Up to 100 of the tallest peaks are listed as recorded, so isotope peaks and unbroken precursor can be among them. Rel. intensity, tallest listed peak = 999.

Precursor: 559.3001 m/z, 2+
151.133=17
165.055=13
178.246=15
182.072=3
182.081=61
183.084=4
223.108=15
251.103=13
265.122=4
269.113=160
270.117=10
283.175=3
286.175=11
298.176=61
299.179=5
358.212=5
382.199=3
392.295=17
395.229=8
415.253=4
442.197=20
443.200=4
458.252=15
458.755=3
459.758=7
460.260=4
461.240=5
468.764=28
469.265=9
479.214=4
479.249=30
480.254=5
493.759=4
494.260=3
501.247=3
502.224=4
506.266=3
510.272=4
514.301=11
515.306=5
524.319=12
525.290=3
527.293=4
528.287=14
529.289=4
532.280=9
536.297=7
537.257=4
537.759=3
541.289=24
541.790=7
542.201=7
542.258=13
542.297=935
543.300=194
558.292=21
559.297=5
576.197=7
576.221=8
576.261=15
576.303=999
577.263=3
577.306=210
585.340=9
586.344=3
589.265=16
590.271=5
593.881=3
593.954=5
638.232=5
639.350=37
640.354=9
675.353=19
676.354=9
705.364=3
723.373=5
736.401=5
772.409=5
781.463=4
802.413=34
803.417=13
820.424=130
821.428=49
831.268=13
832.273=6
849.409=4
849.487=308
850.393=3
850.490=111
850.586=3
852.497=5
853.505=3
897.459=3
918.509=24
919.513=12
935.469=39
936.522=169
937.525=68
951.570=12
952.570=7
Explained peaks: y5 (576.303) | b5 (542.297) | b8 (849.487) | y5 isotope (577.306) | b5 isotope (543.300) | b9 (936.522) | y2 (269.113) | y7 (820.424) | b8 isotope (850.490) | b9 isotope (937.525) | y1 (182.081) | b3 (298.176) | y7 isotope (821.428) | b6 (639.350) | y7-H2O (802.413) | y4 (479.249) | b9-H2O (918.509) | y7-H2O isotope (803.417) | y2-H2O (251.103) | b9-H2O isotope (919.513) | a5 (514.301) | y2 isotope (270.117) | b6 isotope (640.354) | b4 (395.229) | y4 isotope (480.254) | p++ (559.297) | a5 isotope (515.306) | b3 isotope (299.179) | y6 (723.373) | y4-H2O (461.240) | b7 (736.401) | int(IPF) (358.212) | y1 isotope (183.084) | y6-H2O (705.364) | y3 (382.199)
Peptide candidates:
  SPIPFPPLSY	99%
Modified residues: none; Chemical formula: C56H80N10O14; Precursor mass error: +0.1 ppm; Share of listed intensity explained: 87%; Protein: Pre-mRNA-processing-splicing factor 8 (PRPF8, Q6P2Q9); Location: 823-832; Protein's organism: Homo sapiens; Observed mass: 1116.586 Da; Stretches of unproven order: S1-I3

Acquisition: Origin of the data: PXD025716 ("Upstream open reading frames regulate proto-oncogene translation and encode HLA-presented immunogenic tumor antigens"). Species: Homo sapiens. Which protease was used? None; the peptides were measured undigested. The technique used to fragment the peptides was CID.